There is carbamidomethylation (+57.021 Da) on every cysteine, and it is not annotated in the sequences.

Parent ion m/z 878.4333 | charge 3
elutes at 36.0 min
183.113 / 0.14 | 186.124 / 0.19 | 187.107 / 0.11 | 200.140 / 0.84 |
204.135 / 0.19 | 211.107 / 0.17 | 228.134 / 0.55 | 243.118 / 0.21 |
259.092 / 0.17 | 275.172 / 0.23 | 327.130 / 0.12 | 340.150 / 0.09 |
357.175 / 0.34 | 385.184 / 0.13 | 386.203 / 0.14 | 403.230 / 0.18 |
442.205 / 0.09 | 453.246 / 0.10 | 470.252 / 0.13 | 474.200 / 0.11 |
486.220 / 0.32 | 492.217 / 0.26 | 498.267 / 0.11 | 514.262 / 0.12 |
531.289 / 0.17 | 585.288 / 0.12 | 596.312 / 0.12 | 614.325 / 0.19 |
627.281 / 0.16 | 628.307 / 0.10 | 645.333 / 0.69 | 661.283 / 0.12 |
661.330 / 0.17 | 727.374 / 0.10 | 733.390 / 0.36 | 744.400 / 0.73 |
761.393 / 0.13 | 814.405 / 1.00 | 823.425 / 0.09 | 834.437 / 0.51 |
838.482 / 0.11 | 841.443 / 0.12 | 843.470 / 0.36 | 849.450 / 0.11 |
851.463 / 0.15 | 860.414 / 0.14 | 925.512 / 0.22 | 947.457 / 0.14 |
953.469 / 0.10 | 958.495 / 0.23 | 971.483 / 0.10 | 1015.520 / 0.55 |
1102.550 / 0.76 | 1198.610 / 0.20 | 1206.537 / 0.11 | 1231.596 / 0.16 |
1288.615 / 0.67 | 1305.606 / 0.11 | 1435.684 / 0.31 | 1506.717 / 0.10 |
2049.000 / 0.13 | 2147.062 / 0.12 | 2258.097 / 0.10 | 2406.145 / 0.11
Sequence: NLEEVGKAGQTAFGESGDVVNQQAGK
Match probability: 99%
Alternative assignments: nothing close
Backbone bonds with an ion: 19 of 25 | Measured neutral mass: 2632.278 Da | Residues the ladder does not order: N1-L2, G6-A8, G9-T11, G25-K26
Identified fragments: 204.135 y2, 275.172 y3, 403.230 y4, 531.289 y5, 645.333 y6, 744.400 y7, 843.470 y8, 958.495 y9, 1015.520 y10, 1102.550 y11, 1231.596 y12, 1288.615 y13, 1435.684 y14, 1506.717 y15, 2049.000 y21, 2406.145 y24, 228.134 b2, 357.175 b3, 486.220 b4, 585.288 b5, 841.443 b8, 1198.610 b12, 186.124 y2-H2O, 187.107 y2-NH3, 386.203 y4-NH3, 514.262 y5-NH3, 628.307 y6-NH3, 727.374 y7-NH3, 211.107 b2-NH3, 340.150 b3-NH3, 823.425 b8-H2O, 200.140 a2, 259.092 internal-EE, 385.184 internal-QQAG, 442.205 internal-NQQA

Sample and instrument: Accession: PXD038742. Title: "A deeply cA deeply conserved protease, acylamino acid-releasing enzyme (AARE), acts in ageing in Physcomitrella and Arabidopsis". The study examines the role of acylamino acid-releasing enzymes (AARE), proteases acting on oxidized proteins, in plant ageing in the moss Physcomitrella and in Arabidopsis. Proteomics here covers immunoprecipitations of Citrine-tagged PpAARE isoforms from Physcomitrella protonema to identify the tagged protein and its interaction partners, including other AARE isoforms. The sample: organism: Physcomitrella patens. Protease: trypsin. MS instrument: Q Exactive.